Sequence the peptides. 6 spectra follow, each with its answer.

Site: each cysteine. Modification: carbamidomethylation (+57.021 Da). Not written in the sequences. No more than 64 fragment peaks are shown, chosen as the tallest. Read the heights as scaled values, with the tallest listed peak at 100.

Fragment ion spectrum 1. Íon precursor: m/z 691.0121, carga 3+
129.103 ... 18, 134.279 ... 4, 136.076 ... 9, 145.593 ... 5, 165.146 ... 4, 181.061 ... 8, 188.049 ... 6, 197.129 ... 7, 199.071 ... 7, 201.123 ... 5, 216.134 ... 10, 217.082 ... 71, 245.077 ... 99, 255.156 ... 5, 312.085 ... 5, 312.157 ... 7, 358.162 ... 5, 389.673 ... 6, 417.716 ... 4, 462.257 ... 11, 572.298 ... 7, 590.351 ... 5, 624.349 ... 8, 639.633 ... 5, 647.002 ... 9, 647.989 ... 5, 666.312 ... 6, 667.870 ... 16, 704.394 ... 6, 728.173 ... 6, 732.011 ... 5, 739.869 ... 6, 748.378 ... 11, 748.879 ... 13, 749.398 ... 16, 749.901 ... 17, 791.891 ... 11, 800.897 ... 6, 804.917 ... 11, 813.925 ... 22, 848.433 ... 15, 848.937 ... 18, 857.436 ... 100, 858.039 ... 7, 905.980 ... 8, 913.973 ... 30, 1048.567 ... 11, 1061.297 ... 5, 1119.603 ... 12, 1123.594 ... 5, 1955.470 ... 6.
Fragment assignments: 462.257 = y4, 590.351 = y5 +K, 704.394 = y6 +N, 1048.567 = y9 +SEK, 1119.603 = y10 +A, 624.349 = y11^2 +K, 667.870 = y12^2 +S, 749.398 = y13^2 +Y, 813.925 = y14^2 +E, 857.436 = y15^2 +S, 913.973 = y16^2 +I, 245.077 = b2 +DE, 358.162 = b3 +I, 201.123 = y2-H2O, 804.917 = y14-H2O^2, 848.433 = y15-H2O^2, 848.937 = y15-NH3^2, 217.082 = a2, 216.134 = int. SK, 136.076 = imm. Y, 749.901 = y13^2 iso1
Interpretation: DEISEYSKASEKNKKDSL
Match confidence: 99%

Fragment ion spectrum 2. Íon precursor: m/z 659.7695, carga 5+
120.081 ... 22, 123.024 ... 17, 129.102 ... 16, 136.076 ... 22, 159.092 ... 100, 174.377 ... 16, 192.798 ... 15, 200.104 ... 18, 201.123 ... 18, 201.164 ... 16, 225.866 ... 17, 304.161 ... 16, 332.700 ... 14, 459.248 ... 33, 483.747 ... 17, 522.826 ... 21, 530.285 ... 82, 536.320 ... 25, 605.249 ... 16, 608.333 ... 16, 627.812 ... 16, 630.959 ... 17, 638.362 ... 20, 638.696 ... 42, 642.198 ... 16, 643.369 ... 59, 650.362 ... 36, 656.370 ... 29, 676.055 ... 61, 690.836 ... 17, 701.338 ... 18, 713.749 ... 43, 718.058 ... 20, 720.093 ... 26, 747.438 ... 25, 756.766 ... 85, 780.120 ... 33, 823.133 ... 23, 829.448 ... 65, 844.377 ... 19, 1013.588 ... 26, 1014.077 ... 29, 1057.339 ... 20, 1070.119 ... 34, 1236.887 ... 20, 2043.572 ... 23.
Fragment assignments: 459.248 = y3 +HRF, 530.285 = y4 +A, 643.369 = y5 +L, 829.448 = y6 +W, 536.320 = b9^2, 638.362 = b16^3, 676.055 = b17^3 +L, 1070.119 = b18^2 +L, 713.749 = b18^3, 780.120 = b20^3 +QA, 201.123 = a2, 656.370 = precursor-NH3^5, 200.104 = int. QA, 120.081 = imm. F, 136.076 = imm. Y, 159.092 = imm. W, 638.696 = b16^3 iso1
Interpretation: DLKRGKPLYLSQDRLELLQAQWLAHRF
Match confidence: 90%

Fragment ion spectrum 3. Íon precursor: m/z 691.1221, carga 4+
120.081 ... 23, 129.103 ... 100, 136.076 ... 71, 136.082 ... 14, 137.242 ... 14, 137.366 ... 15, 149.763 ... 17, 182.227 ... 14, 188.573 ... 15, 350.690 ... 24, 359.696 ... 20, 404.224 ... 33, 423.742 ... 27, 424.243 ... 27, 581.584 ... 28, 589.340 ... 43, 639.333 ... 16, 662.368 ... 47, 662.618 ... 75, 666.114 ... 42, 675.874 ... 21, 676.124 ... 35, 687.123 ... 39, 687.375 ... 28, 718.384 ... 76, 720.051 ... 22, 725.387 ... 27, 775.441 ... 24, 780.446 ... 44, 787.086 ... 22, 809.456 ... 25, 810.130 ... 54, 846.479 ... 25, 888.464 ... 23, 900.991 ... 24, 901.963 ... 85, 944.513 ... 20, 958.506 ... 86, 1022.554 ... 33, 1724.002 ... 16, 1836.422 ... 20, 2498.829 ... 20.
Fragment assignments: 404.224 = y4, 589.340 = y6 +GK, 718.384 = y7 +E, 359.696 = y7^2, 846.479 = y8 +K, 423.742 = y8^2, 780.446 = y21^3, 809.456 = y22^3 +S, 662.368 = y24^4 +GY, 901.963 = b16^2, 958.506 = b17^2 +I, 639.333 = b17^3, 1022.554 = b18^2 +K, 350.690 = y7-H2O^2, 136.076 = imm. Y, 424.243 = y8^2 iso1, 662.618 = y24^4 iso1
Interpretation: DGYSPPERVAQRYVIAIKEGKGRAT
Match confidence: 90%

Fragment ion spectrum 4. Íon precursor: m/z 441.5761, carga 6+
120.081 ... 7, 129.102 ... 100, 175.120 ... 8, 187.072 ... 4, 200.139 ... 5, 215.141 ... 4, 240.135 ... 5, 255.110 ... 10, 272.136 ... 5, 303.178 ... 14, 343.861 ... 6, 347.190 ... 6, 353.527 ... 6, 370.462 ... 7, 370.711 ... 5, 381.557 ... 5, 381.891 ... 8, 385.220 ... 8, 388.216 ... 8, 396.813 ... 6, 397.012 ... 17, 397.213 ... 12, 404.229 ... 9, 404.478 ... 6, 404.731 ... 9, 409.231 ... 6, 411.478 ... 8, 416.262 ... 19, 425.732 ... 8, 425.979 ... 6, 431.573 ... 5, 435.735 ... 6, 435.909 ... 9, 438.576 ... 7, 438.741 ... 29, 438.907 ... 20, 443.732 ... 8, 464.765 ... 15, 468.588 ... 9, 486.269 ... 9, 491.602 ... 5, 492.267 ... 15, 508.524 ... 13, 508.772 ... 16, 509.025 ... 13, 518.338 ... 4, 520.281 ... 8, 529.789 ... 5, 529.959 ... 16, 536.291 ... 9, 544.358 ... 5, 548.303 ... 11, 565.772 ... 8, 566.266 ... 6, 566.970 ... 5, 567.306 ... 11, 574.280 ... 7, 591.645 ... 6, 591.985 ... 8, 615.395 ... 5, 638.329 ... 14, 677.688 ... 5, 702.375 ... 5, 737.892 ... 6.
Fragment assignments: 175.120 = y1 +R, 303.178 = y2 +Q, 416.262 = y3 +L, 544.358 = y4 +K, 615.395 = y5 +A, 388.216 = y6^2 +C, 574.280 = y9^2 +QDE, 638.329 = y10^2 +K, 702.375 = y11^2 +K, 468.588 = y11^3, 737.892 = y12^2 +A, 492.267 = y12^3, 529.959 = y13^3 +L, 677.688 = y17^3, 272.136 = b2 +DR, 385.220 = b3 +L, 486.269 = b4 +T, 464.765 = b8^2, 443.732 = y7-H2O^2, 565.772 = y9-NH3^2, 255.110 = b2-NH3, 520.281 = b9-H2O^2, 438.576 = precursor-H2O^6, 438.741 = precursor-NH3^6, 438.907 = precursor-NH3^6 iso1
Interpretation: DRLTKGEKELAKKQDECAKLQR
Match confidence: 99%

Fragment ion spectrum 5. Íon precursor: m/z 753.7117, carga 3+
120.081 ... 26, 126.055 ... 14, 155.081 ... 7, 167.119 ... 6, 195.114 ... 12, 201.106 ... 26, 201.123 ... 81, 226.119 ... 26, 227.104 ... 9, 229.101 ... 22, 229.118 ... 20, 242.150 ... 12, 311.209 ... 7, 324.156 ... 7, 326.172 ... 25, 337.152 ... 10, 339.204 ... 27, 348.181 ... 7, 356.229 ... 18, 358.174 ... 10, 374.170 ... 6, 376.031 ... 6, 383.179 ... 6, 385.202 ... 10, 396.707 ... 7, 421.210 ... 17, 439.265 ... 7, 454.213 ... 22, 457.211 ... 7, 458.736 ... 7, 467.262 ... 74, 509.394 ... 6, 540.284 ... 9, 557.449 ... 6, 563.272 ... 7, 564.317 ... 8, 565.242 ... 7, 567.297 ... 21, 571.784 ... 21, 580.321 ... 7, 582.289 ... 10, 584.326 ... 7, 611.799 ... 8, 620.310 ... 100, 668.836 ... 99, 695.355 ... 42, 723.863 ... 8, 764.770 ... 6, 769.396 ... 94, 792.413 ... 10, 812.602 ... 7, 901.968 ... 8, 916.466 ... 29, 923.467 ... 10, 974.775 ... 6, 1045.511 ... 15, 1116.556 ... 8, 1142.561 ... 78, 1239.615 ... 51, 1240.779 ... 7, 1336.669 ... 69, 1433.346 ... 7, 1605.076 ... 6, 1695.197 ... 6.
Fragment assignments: 358.174 = y4, 769.396 = y8, 385.202 = y8^2, 916.466 = y9 +F, 458.736 = y9^2, 1045.511 = y10 +E, 1142.561 = y11 +P, 571.784 = y11^2, 1239.615 = y12 +P, 620.310 = y12^2, 1336.669 = y13 +P, 668.836 = y13^2, 901.968 = y18^2, 229.118 = b2 +DI, 326.172 = b3 +P, 457.211 = b4 +M, 923.467 = b9, 563.272 = y11-NH3^2, 611.799 = y12-NH3^2, 723.863 = y14-H2O^2, 201.123 = a2, 155.081 = int. PG, 167.119 = int. PP-CO, 195.114 = int. PP, 201.106 = int. PM-CO, 226.119 = int. QP, 227.104 = int. PE, 229.101 = int. PM, 242.150 = int. LQ, 324.156 = int. PPE, 339.204 = int. LQP, 374.170 = int. PEF, 383.179 = int. PMPG, 421.210 = int. PPPE, 454.213 = int. PMPGA, 467.262 = int. PGALQ, 564.317 = int. PGALQP, 567.297 = int. PMPGAL, 580.321 = int. PSRAPA, 120.081 = imm. F
Interpretation: DIPMPGALQPPPEFPSRAPANG
Match confidence: 90%

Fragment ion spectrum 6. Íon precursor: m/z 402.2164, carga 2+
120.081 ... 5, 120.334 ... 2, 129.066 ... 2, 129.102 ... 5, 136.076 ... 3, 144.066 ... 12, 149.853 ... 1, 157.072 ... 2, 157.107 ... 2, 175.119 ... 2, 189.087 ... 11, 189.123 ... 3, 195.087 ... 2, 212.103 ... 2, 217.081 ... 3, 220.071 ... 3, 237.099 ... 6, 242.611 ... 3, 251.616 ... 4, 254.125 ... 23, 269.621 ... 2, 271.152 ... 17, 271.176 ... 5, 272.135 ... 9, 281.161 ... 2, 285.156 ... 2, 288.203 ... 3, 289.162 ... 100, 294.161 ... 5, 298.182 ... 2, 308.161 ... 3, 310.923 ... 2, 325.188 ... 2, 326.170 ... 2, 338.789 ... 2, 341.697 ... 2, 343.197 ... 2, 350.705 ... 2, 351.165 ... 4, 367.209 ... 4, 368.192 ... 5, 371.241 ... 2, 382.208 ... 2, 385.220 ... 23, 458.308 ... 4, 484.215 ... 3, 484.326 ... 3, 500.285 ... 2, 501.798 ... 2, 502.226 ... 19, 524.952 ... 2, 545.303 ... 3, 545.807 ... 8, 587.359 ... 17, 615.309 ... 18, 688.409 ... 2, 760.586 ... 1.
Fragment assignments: 189.123 = y2 +IG, 458.308 = y4 +RL, 217.081 = b2 +DT, 502.226 = b4 +ER, 251.616 = b4^2, 615.309 = b5 +L, 308.161 = b5^2, 484.215 = b4-H2O, 242.611 = b4-H2O^2, 189.087 = a2, 500.285 = int. TERL
Interpretation: DTERLIG
Match confidence: 95%

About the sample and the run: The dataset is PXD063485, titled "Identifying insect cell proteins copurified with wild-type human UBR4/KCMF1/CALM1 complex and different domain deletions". The origin of the sample is Trichoplusia ni. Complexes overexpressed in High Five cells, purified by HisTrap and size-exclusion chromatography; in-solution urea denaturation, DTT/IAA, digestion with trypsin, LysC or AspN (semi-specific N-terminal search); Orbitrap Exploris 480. Sample conditions: strain: High Five cells; material: purified recombinant human UBR4/KCMF1/CALM1 complex with copurified insect proteins; extract: HisTrap affinity and size-exclusion purification. Digestion of the proteins employed Asp-N. Spectra were acquired by HCD fragmentation; the instrument was Orbitrap Exploris 480.